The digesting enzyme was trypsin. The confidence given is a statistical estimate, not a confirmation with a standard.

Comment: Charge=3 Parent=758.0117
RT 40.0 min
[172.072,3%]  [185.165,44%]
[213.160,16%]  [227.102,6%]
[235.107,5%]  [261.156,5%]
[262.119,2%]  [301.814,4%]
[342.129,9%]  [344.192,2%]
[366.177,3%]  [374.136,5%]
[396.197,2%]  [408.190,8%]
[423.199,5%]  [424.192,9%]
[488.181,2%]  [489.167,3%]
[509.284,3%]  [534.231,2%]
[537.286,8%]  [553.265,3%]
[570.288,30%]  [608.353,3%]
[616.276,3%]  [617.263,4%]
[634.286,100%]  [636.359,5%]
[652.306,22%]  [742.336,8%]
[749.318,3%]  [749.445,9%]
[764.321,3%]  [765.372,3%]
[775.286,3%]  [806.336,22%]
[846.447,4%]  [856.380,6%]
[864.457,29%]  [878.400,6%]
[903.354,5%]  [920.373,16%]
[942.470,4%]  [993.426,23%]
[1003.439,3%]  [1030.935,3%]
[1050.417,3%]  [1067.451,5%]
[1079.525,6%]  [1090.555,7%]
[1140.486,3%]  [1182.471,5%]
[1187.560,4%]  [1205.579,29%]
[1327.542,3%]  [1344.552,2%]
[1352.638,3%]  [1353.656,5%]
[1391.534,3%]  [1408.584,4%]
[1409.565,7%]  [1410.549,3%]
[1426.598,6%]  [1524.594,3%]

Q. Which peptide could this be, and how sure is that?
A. VITQGHIDPEDFNGDPEM[Oxidation]NK [firm]

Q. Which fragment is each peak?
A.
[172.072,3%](int(NG))  [185.165,44%](a2+)
[213.160,16%](b2+)  [227.102,6%](int(PE))
[235.107,5%](?)  [261.156,5%](y2+)
[262.119,2%](int(FN))  [301.814,4%](?)
[342.129,9%](int(DPE))  [344.192,2%](y3-CH4SO+)
[366.177,3%](int(HID))  [374.136,5%](int(PEM[Oxidation]))
[396.197,2%](?)  [408.190,8%](y3+)
[423.199,5%](int(GHID))  [424.192,9%](int(TQGH))
[488.181,2%](int(PEM[Oxidation]N))  [489.167,3%](int(DPEM[Oxidation]))
[509.284,3%](?)  [534.231,2%](y9++)
[537.286,8%](?)  [553.265,3%](?)
[570.288,30%](y5-CH4SO+)  [608.353,3%](?)
[616.276,3%](y5-H2O+)  [617.263,4%](y5-NH3+)
[634.286,100%](y5+)  [636.359,5%](?)
[652.306,22%](?)  [742.336,8%](y7-CH4SO+)
[749.318,3%](y6+)  [749.445,9%](?)
[764.321,3%](?)  [765.372,3%](?)
[775.286,3%](?)  [806.336,22%](y7+)
[846.447,4%](b8-H2O+)  [856.380,6%](y8-CH4SO+)
[864.457,29%](b8+)  [878.400,6%](?)
[903.354,5%](y8-NH3+)  [920.373,16%](y8+)
[942.470,4%](?)  [993.426,23%](?)
[1003.439,3%](?)  [1030.935,3%](?)
[1050.417,3%](y9-NH3+)  [1067.451,5%](y9+)
[1079.525,6%](?)  [1090.555,7%](b10+)
[1140.486,3%](?)  [1182.471,5%](y10+)
[1187.560,4%](b11-H2O+)  [1205.579,29%](b11+)
[1327.542,3%](?)  [1344.552,2%](?)
[1352.638,3%](b12+)  [1353.656,5%](?)
[1391.534,3%](y12-NH3+)  [1408.584,4%](y12+)
[1409.565,7%](?)  [1410.549,3%](?)
[1426.598,6%](?)  [1524.594,3%](?)

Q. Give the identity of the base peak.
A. You are looking at y5+ at m/z 634.286, which corresponds to the last 5 residues (PEMNK), charge 1+.